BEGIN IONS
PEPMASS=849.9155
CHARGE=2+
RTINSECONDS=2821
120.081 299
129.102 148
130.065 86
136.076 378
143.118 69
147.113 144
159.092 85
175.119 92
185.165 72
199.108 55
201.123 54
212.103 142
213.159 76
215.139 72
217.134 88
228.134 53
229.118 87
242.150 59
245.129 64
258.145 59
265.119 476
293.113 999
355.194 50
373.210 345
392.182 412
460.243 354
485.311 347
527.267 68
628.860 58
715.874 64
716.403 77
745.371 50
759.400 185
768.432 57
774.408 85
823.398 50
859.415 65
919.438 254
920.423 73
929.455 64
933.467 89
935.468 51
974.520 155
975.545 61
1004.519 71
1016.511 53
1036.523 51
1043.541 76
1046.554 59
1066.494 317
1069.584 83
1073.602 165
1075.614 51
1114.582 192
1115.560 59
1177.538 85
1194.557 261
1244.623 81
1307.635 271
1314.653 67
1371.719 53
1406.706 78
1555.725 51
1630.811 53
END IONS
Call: YEVLQFC[+57.0215]WLSPEK (99%)
Modifications: carbamidomethylation on C7 | Molecular formula: C80H115N17O22S | Calculated mass: 1697.8123 Da | Error: +2.4 ppm | Explained intensity: 63% | Species: Homo sapiens | Measured neutral mass: 1697.816 Da
Fragment matches: {"120.081": "imm(F)", "129.102": "y1-18", "136.076": "imm(Y)", "147.113": "y1", "159.092": "imm(W)", "185.165": "internal VL-28", "201.123": "internal LS", "213.159": "internal VL", "229.118": "internal EV", "242.150": "internal LQ", "258.145": "y2-18", "265.119": "a2", "293.113": "b2", "355.194": "y3-18", "373.210": "y3", "392.182": "b3", "460.243": "y4", "759.400": "y6", "919.438": "y7", "1066.494": "y8", "1177.538": "y9-17", "1194.557": "y9", "1307.635": "y10", "1406.706": "y11"}

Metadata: The sample was prepared from Homo sapiens. Sample conditions: run type: fraction series; strain: Hep3B; material: cells; health: hepatocellular carcinoma; method: Q Exactive, data-dependent LC-MS/MS; fraction: fraction 14. Fragmented using HCD.